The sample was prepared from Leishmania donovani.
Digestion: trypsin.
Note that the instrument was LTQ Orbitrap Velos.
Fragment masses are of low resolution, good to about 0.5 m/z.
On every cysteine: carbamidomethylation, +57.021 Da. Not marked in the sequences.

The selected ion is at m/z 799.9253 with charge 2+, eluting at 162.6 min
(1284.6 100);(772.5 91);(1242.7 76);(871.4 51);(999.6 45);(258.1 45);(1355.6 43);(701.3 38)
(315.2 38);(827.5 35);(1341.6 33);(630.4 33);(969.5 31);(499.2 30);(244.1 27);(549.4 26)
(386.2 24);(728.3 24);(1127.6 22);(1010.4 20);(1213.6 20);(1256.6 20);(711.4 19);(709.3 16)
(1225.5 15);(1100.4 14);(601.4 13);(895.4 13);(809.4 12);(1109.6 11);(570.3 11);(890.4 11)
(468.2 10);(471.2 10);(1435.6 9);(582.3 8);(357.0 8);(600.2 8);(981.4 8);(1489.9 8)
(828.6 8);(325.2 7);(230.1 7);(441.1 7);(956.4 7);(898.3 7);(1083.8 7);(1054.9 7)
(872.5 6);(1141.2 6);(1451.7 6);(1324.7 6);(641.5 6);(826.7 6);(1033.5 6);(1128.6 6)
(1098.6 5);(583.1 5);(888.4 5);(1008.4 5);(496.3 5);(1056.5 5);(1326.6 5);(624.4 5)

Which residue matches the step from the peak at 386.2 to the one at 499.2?
Taking the difference yields 113.0, in agreement with leucine or isoleucine (L/I), residue mass 113.1.

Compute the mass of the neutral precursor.
It is 1597.836 Da, since (m/z − 1.00728) × 2 gives that value.

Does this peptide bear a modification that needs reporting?
No, none.

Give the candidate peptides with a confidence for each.
AWVDQQVAAMLAAPK (very strong, 99%)

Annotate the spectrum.
a2 = 230.1, y2 = 244.1, b2 = 258.1, y3 = 315.2, b3 = 357.0, y4 = 386.2, y5 = 499.2, b5-H2O = 582.3, b5 = 600.2, y6 = 630.4, y7 = 701.3, b6-NH3 = 711.4, b6 = 728.3, y8 = 772.5, b7-H2O = 809.4, b7 = 827.5, b7 iso1 = 828.6, y9 = 871.4, y9 iso1 = 872.5, b8 = 898.3, b9 = 969.5, y10-H2O = 981.4, y10 = 999.6, b10 = 1100.4, y11-H2O = 1109.6, y11 = 1127.6, y11 iso1 = 1128.6, b11 = 1213.6, y12-NH3 = 1225.5, y12 = 1242.7, a12 = 1256.6, b12 = 1284.6, y13-NH3 = 1324.7, y13 = 1341.6, b13 = 1355.6, b14-NH3 = 1435.6

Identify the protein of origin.
Heat shock protein 110, putative (LDBPK_181350, E9BDW6), residues 731 to 745 (shared; other genes: 3).

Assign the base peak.
The peak at m/z 1284.6 is b12: the first 12 residues (AWVDQQVAAMLA), charge 1+.

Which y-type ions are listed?
y2, y3, y4, y5, y6, y7, y8, y9, y10, y11, y12 and y13.

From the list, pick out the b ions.
b2, b3, b5, b6, b7, b8, b9, b10, b11, b12 and b13.